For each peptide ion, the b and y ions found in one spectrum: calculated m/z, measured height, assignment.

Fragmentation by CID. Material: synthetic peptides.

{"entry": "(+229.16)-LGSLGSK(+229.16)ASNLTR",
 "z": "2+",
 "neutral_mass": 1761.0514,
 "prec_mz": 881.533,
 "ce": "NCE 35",
 "productMz": [276.167,331.185,343.254,389.251,400.276,487.308,503.294,509.814,551.355,553.330,581.841,586.874,590.326,600.392,630.390,638.383,657.413,661.363,681.899,687.411,710.409,744.445,794.477,1018.621,1101.703,1105.653,1162.674,1172.740,1259.772,1275.758,1362.790,1373.815,1419.812,1486.899,1587.947],
 "RelativeIntensity": [5,4,22,6,15,42,11,5,3,5,18,13,28,30,3,25,15,51,8,32,39,82,57,14,22,11,75,22,23,24,19,13,100,18,70],
 "label": ["y2+","y6++","b1+","y3+","b2+","b3+","y4+","y7++","b7++","y8++","y9++","b8++","y5+","b4+","b9++","y10++","b5+","y6+","y11++","b10++","y12++","b6+","b12++","y7+","b7+","y8+","y9+","b8+","b9+","y10+","y11+","b10+","y12+","b11+","b12+"]}

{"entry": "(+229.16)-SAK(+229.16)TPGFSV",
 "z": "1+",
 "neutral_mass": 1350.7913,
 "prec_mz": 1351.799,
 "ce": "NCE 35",
 "productMz": [388.239,506.261,745.497,846.545,943.598,964.567,1000.619,1035.604,1147.688,1234.720],
 "RelativeIntensity": [1,1,72,100,2,14,12,14,47,29],
 "label": ["b2+","y5+","b3+","b4+","b5+","y7+","b6+","y8+","b7+","b8+"]}

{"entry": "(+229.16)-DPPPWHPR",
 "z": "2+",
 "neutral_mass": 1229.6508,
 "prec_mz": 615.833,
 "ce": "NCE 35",
 "productMz": [175.119,272.172,345.197,346.685,395.211,409.231,442.250,443.738,480.250,539.303,595.310,692.363,789.415,822.435,886.468,959.494,1056.546],
 "RelativeIntensity": [1,5,74,2,3,1,2,5,2,1,2,4,3,3,100,4,5],
 "label": ["y1+","y2+","b1+","y5++","y6++","y3+","b2+","y7++","b6++","b3+","y4+","y5+","y6+","b5+","y7+","b6+","b7+"]}

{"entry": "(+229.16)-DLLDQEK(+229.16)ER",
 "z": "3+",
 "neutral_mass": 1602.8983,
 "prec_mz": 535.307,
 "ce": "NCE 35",
 "productMz": [175.119,331.213,345.197,395.735,458.281,459.764,517.277,571.365,573.819,630.361,650.879,661.419,686.392,715.401,814.451,943.493],
 "RelativeIntensity": [6,9,6,1,6,100,4,7,2,17,8,2,77,42,2,3],
 "label": ["y1+","y3++","b1+","y4++","b2+","y5++","y6++","b3+","y7++","y8++","b7++","y3+","b4+","b8++","b5+","b6+"]}

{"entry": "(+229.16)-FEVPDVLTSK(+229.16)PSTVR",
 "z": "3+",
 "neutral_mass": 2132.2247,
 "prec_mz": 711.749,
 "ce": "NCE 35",
 "productMz": [377.239,502.309,506.281,552.832,559.320,605.350,609.374,658.909,702.402,764.948,787.963,814.483,817.429,879.004,880.006,916.578,930.530,980.064,1003.610,1029.582,1104.657,1217.741,1528.890],
 "RelativeIntensity": [4,4,20,7,20,22,5,100,5,26,31,15,46,8,3,12,6,9,5,3,6,3,3],
 "label": ["b1+","y7++","b2+","y8++","y5+","b3+","y9++","y10++","b4+","y12++","b10++","y13++","b5+","y14++","b12++","y6+","b13++","b14++","y7+","b7+","y8+","y9+","y12+"]}

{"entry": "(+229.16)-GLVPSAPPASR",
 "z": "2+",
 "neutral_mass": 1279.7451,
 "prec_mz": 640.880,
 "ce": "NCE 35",
 "productMz": [287.192,400.276,430.241,497.788,499.344,527.294,596.397,598.331,683.429,685.363,754.466,782.416,881.484,994.568,1019.609,1106.641],
 "RelativeIntensity": [10,44,1,2,63,14,1,3,7,3,26,100,18,4,2,4],
 "label": ["b1+","b2+","y4+","y10++","b3+","y5+","b4+","y6+","b5+","y7+","b6+","y8+","y9+","y10+","b9+","b10+"]}

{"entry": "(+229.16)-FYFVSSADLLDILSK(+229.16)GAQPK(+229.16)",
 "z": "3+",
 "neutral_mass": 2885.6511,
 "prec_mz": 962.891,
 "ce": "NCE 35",
 "productMz": [376.276,377.239,473.328,540.302,543.855,587.371,601.387,643.913,672.424,687.370,700.456,729.446,757.969,786.439,814.511,871.053,873.471,928.567,1007.601,1031.540,1051.117,1079.614,1086.703,1100.651,1108.124,1143.643,1146.567,1173.736,1174.186,1207.672,1256.199,1259.651,1286.820,1372.735,1399.904,1487.762,1514.931,1600.846,1713.930],
 "RelativeIntensity": [12,12,55,10,2,8,6,10,6,14,27,24,14,27,10,33,57,14,8,4,20,18,8,16,16,27,22,33,16,100,24,10,10,6,4,29,4,4,4],
 "label": ["y1+","b1+","y2+","b2+","y6++","y7++","y3+","y8++","y4+","b3+","y9++","y5+","y10++","b4+","y11++","y12++","b5+","y13++","y15++","b7+","y16++","b15++","y6+","y17++","b16++","b17++","b8+","y7+","y18++","b18++","b19++","b9+","y8+","b10+","y9+","b11+","y10+","b12+","b13+"]}

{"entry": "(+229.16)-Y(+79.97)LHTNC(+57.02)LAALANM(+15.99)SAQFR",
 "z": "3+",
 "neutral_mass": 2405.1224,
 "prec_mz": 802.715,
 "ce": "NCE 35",
 "productMz": [322.187,362.175,378.179,412.699,450.246,469.720,470.719,473.200,521.283,527.261,549.736,562.779,586.284,598.298,606.278,608.315,641.796,654.840,677.315,723.343,733.857,734.855,755.350,769.375,791.877,824.391,826.397,842.401,869.393,899.915,910.930,938.433,940.431,943.431,967.472,978.949,1042.978,1053.515,1098.464,1116.513,1124.552,1195.589,1211.548,1282.585,1308.673,1353.622,1468.703],
 "RelativeIntensity": [8,4,3,3,10,17,4,7,7,10,44,4,9,6,57,22,85,6,100,19,59,43,19,84,21,7,23,5,48,13,4,6,69,8,2,4,16,35,3,23,43,23,4,3,6,3,2],
 "label": ["y2+","b3++","y6++","b4++","y3+","b5++","y8++","b1+","y4+","y9++","b6++","y10++","b2+","y11++","b7++","y5+","b8++","y12++","b9++","b3+","b10++","y13++","y6+","b11++","y14++","b4+","b12++","y15++","y7+","b13++","y16++","b5+","y8+","b14++","y17++","b15++","b16++","y9+","b6+","b17++","y10+","y11+","b7+","b8+","y12+","b9+","y13+"]}

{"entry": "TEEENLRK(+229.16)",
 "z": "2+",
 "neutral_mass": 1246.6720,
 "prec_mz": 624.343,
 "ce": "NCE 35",
 "productMz": [231.098,360.140,376.276,380.256,444.777,489.183,509.298,532.377,573.819,603.226,645.461,716.310,759.504,872.411,888.546,1017.589],
 "RelativeIntensity": [3,3,30,26,47,2,100,2,5,15,1,2,1,13,3,3],
 "label": ["b2+","b3+","y1+","y4++","y5++","b4+","y6++","y2+","y7++","b5+","y3+","b6+","y4+","b7+","y5+","y6+"]}

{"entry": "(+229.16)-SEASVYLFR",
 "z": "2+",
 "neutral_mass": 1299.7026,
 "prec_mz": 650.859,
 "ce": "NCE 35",
 "productMz": [317.202,322.187,428.240,435.271,446.245,517.282,598.335,604.314,697.403,703.382,784.435,855.472,866.446,979.530,984.515,1126.598],
 "RelativeIntensity": [17,5,3,8,48,17,14,22,10,71,20,58,100,90,25,39],
 "label": ["b1+","y2+","y7++","y3+","b2+","b3+","y4+","b4+","y5+","b5+","y6+","y7+","b6+","b7+","y8+","b8+"]}

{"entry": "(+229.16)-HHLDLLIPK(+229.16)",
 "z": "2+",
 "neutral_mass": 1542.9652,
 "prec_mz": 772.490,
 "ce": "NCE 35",
 "productMz": [366.703,367.229,376.276,473.328,479.787,504.288,586.413,589.379,617.372,699.497,732.399,812.581,845.483,927.608,958.567,1040.692,1071.651,1177.751],
 "RelativeIntensity": [3,10,9,100,1,10,13,5,12,9,39,22,15,11,29,8,57,10],
 "label": ["b4++","b1+","y1+","y2+","b6++","b2+","y3+","y8++","b3+","y4+","b4+","y5+","b5+","y6+","b6+","y7+","b7+","y8+"]}